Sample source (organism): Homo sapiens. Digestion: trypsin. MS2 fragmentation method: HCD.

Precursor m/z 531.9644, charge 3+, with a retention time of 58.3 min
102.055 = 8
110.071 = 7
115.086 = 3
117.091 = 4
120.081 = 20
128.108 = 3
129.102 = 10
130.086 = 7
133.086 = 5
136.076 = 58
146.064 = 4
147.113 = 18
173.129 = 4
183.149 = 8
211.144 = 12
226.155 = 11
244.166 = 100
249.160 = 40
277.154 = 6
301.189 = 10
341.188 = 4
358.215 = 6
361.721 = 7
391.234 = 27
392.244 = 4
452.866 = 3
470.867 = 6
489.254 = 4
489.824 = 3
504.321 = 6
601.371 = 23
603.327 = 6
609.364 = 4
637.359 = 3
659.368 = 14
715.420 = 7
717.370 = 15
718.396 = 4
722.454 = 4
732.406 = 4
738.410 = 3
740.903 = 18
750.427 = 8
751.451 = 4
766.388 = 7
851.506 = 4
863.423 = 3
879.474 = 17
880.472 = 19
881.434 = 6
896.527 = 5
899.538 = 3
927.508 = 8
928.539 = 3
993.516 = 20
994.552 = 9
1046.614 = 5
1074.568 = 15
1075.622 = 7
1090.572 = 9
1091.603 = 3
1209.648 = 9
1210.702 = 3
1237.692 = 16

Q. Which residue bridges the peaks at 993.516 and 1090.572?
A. Gap of 97.056 observed, consistent with residue mass 97.053 for proline (P).

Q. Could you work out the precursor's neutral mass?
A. M = (m/z − 1.00728) × 3 = 1592.871 Da.

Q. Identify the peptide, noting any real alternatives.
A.
#1 LYFRGLENPLFPK	99%

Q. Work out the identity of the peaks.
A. [(102.06, "E immonium"), (120.08, "F immonium"), (129.10, "y(1)-H2O+"), (130.09, "y(1)-NH3+"), (136.08, "Y immonium"), (147.11, "y(1)+"), (183.15, "PL-CO internal"), (211.14, "PL internal"), (226.16, "y(2)-H2O+"), (244.17, "y(2)+"), (249.16, "a(2)+"), (277.15, "b(2)+"), (301.19, "y(5)++"), (358.22, "y(6)++"), (391.23, "y(3)+"), (504.32, "y(4)+"), (601.37, "y(5)+"), (659.37, "y(11)++"), (715.42, "y(6)+"), (740.90, "y(12)++"), (750.43, "b(6)+"), (879.47, "b(7)+"), (880.47, "b(7)+ 13C"), (993.52, "b(8)+"), (1090.57, "b(9)+")]

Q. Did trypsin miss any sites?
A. The chain stayed uncut after R4, which makes 1.